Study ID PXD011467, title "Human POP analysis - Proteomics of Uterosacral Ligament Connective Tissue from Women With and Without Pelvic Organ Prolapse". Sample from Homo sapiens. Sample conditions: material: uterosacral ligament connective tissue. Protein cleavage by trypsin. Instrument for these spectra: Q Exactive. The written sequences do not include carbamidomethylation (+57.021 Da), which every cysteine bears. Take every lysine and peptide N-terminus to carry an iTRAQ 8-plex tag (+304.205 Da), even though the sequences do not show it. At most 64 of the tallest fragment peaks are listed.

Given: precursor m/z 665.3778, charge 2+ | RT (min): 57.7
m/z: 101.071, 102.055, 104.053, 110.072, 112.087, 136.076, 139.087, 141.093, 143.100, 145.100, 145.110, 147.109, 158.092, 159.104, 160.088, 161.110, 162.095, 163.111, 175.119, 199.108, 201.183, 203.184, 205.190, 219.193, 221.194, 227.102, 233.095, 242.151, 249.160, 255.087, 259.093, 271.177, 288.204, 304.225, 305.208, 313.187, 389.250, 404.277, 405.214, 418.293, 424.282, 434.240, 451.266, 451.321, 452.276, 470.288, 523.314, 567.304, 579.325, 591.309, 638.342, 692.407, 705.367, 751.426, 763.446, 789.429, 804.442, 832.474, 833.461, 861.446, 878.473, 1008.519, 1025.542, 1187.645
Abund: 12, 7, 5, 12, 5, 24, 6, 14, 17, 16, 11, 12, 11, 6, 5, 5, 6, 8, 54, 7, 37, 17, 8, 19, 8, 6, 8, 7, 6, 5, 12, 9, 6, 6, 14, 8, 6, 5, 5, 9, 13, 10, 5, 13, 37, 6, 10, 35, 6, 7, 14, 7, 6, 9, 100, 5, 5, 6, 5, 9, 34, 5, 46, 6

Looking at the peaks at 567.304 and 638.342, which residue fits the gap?
Gap of 71.038 observed, consistent with residue mass 71.037 for alanine (A).

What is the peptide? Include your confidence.
FN(deam)ALQYLR
Probability correct: 0.99
Runners-up: none close

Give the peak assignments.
[(101.071, "Imm-Q"), (112.087, "Imm-R-NH3"), (136.076, "Imm-Y"), (158.092, "y1-NH3+"), (175.119, "y1+"), (242.151, "int. LQ"), (271.177, "y2-NH3+"), (288.204, "y2+"), (313.187, "int. ALQ"), (405.214, "int. LQY"), (424.282, "a1+"), (434.240, "y3-NH3+"), (451.266, "y3+"), (452.276, "b1+"), (567.304, "b2+"), (579.325, "y4+"), (638.342, "b3+"), (692.407, "y5+"), (751.426, "b4+"), (763.446, "y6+"), (861.446, "y7-NH3+"), (878.473, "y7+")]